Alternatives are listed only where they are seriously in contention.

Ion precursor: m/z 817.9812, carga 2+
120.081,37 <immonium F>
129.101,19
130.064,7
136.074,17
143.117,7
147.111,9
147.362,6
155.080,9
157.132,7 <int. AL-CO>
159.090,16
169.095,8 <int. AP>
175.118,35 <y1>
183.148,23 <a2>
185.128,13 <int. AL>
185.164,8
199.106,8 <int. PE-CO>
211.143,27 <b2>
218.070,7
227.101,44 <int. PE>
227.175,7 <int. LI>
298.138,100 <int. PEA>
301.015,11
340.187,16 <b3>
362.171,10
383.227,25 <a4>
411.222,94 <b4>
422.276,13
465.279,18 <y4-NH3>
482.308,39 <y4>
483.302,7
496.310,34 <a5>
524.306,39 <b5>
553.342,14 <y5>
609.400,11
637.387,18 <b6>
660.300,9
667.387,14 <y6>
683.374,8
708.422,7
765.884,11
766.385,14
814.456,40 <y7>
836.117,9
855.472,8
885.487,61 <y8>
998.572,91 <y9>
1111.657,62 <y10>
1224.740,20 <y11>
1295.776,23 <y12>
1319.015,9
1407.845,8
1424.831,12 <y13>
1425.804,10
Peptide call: IPEALILAFNAPPIR, 99%
PTMs: none; Molecular formula: C78H127N19O19; Calculated monoisotopic mass: 1633.9556 Da; Mass error: -4.7 ppm; Protein: Multidrug efflux system protein (NITMOv2_0025, A0A0K2G6J6); Taxon: Nitrospira moscoviensis; Neutral mass: 1633.948 Da; Order not shown by the fragments: I1-P2, P12-I14

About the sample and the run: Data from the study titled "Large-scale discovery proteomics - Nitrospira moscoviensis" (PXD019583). The material is from Nitrospira moscoviensis. Sample conditions: run type: fraction series; strain: M-1; genome: NZ_CP011801.1; material: cells; medium: NOB mineral salts medium with nitrite; setting: membrane bioreactor, steady state; extract: soluble protein fraction, high pH reversed-phase fractionated; fraction: high pH fraction 8. Peptides were generated by digestion with trypsin. Instrument | Q Exactive.